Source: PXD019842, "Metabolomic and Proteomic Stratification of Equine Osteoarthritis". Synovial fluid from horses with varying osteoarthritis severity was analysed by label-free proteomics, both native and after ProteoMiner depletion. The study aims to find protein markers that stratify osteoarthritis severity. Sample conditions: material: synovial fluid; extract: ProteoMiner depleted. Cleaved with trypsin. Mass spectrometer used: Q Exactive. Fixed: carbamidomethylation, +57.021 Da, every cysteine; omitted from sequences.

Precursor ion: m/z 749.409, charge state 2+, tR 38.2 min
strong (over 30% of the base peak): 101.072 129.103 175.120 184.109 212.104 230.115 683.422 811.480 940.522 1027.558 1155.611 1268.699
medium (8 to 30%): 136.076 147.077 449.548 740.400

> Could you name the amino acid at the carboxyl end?
Arginine, written R.

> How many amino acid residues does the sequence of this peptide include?
13 residues.

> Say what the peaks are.
y1: 175.120
y6: 683.422
y7: 811.480
y8: 940.522
y9: 1027.558
y10: 1155.611
y11: 1268.699
b2: 230.115
b2-H2O: 212.104
a1: 101.072
prec-H2O^2+: 740.400

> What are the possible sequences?
QTLQSEQPLQVAR
Assignment confidence: high

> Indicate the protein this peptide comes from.
26S proteasome regulatory subunit 7 (PSMC2, A0A3Q2KTE7), residues 85 to 97 (other genes whose proteins hold it: 1).

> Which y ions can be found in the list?
y1, y6, y7, y8, y9, y10 and y11.